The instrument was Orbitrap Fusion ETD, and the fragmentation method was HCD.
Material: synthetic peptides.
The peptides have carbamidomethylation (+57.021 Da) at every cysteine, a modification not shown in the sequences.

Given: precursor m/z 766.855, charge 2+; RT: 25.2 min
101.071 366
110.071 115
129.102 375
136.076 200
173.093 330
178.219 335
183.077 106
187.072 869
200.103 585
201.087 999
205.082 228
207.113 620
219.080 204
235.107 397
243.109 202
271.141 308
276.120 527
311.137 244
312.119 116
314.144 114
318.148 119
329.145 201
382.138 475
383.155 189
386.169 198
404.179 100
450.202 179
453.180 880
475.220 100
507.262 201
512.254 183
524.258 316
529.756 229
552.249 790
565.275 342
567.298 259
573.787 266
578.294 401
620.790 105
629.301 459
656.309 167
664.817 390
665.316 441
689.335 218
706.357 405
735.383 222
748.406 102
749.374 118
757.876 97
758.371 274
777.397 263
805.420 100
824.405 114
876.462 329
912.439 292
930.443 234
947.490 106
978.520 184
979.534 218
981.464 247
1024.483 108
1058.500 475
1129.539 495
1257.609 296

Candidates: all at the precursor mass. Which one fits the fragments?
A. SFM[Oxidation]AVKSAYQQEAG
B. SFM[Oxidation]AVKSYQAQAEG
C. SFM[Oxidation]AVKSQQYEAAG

Pick B, SFM[Oxidation]AVKSYQAQAEG.

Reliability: 99%
Assigned peaks: {"imm Q": 101.071, "imm Y": 136.076, "internal-AE-CO": 173.093, "internal-AE-H2O": 183.077, "y2-H2O": 187.072, "internal-QA": 200.103, "internal-AE": 201.087, "y2": 205.082, "a2": 207.113, "internal-M[Oxidation]A": 219.080, "b2": 235.107, "internal-AQA": 271.141, "y3": 276.120, "internal-QAE-H2O": 311.137, "b3-CH4SO": 318.148, "internal-QAE": 329.145, "y4-H2O": 386.169, "y4": 404.179, "internal-SYQA": 450.202, "b4": 453.180, "y5": 475.220, "internal-KSYQ": 507.262, "a5": 524.258, "b9^2": 529.756, "b5": 552.249, "b10^2": 565.275, "b11-NH3^2": 620.790, "b11^2": 629.301, "b12-NH3^2": 656.309, "b12^2": 664.817, "b12^2+i": 665.316, "b7-H2O": 749.374, "b8-H2O": 912.439, "b8": 930.443, "y9": 981.464, "b9": 1058.500, "b10": 1129.539, "b11": 1257.609}